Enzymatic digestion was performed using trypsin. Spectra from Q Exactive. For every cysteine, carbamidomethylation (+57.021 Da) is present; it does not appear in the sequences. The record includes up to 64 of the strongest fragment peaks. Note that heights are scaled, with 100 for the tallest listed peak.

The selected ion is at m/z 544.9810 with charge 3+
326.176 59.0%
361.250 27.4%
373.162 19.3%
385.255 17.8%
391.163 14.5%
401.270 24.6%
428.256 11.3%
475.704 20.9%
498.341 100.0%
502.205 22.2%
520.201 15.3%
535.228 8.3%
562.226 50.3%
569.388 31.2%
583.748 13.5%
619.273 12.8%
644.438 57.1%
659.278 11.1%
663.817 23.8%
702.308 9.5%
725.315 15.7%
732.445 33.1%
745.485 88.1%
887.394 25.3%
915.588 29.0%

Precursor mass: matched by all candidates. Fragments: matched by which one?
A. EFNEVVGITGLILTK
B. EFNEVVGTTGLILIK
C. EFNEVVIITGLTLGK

Final answer: A, EFNEVVGITGLILTK. The b and y ion matches total 7 for A, 4 for B and 4 for C.

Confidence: confident, 99%
Peaks accounted for: y3+ 361.250; y6+ 644.438; y7+ 745.485; y9+ 915.588; b3+ 391.163; b4+ 520.201; b5+ 619.273